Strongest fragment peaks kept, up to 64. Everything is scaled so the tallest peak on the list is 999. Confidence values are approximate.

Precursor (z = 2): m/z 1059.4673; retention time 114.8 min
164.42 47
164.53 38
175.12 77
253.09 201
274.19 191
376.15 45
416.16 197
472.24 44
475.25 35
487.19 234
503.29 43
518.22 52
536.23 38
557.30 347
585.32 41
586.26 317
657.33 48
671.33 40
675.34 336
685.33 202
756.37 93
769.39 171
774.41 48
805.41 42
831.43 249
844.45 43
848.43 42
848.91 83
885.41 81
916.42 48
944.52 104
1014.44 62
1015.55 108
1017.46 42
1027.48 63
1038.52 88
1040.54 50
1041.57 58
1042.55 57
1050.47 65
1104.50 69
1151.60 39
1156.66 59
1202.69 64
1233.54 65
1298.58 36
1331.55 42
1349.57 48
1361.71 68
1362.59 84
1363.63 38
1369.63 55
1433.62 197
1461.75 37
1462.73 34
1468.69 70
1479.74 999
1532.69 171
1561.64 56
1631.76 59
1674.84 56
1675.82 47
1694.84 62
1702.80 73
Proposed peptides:
1. DHYAVVAEESTM[Oxidation]PDPADVR	90%
Elemental formula: C89H136N24O34S
Monoisotopic mass: 2116.9371 Da
Mass error: -8.1 ppm
Matched intensity: 51%
Backbone bonds with an ion: 14 of 18
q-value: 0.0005
Order taken from the database: D1-H2, P13-D14, P15-D17
Assigned peaks:
mz,ion
175.12,y1
253.09,b2
274.19,y2
416.16,b3
487.19,b4
557.30,y5
586.26,b5
685.33,b6
756.37,b7
769.39,y7
885.41,b8
916.42,y8
1014.44,b9
1017.46,y9
1027.48,parent-CH4SO^2
1050.47,parent-H2O^2
1104.50,y10
1233.54,y11
1298.58,y12-CH4SO
1331.55,b12-H2O
1349.57,b12
1362.59,y12
1369.63,y13-CH4SO
1433.62,y13
1468.69,y14-CH4SO
1532.69,y14
1561.64,b14
1631.76,y15
1702.80,y16

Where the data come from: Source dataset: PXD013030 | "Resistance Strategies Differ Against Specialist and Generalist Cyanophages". Conditions of this sample: organism: Synechococcus; treatment: cyanophage infection. Proteolysis: trypsin. Tandem mass spectra were obtained on Q Exactive by means of HCD fragmentation.